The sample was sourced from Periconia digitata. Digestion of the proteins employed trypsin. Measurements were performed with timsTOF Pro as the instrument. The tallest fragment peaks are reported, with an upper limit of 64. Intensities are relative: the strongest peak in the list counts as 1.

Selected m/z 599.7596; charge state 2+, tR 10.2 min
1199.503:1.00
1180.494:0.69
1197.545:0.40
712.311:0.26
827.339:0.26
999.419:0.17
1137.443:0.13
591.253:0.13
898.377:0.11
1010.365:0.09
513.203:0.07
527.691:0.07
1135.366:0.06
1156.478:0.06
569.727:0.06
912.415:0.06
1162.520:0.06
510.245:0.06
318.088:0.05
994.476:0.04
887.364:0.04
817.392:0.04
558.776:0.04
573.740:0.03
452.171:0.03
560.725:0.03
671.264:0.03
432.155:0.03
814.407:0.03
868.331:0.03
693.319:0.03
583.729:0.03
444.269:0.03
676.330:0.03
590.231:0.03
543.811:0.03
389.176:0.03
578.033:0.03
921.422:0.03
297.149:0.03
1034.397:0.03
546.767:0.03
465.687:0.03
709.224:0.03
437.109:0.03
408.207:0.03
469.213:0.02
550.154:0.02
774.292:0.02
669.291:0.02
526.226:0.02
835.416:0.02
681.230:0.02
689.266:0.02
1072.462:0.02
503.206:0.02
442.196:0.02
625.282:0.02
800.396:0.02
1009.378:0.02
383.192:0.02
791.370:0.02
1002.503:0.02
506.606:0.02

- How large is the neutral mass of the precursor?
  Subtract 1.00728 from the m/z and multiply the result by 2: 1197.505 Da.

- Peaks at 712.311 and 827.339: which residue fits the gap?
  A residue mass of 115.027, that of aspartate (D), matches the observed gap of 115.028.

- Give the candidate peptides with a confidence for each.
  QATADSDTFDK (99%)

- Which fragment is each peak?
  y5 = 625.28, y6 = 712.31, y7 = 827.34, y8 = 898.38, y9 = 999.42, b7 = 689.27, b7-18 = 671.26, b10-18 = 1034.40, precursor-17^2 = 591.25

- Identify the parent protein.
  Knr4/Smi1-like domain-containing protein (PDIGIT_LOCUS6396, A0A9W4UFH8), residues 99 to 109.

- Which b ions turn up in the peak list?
  b7.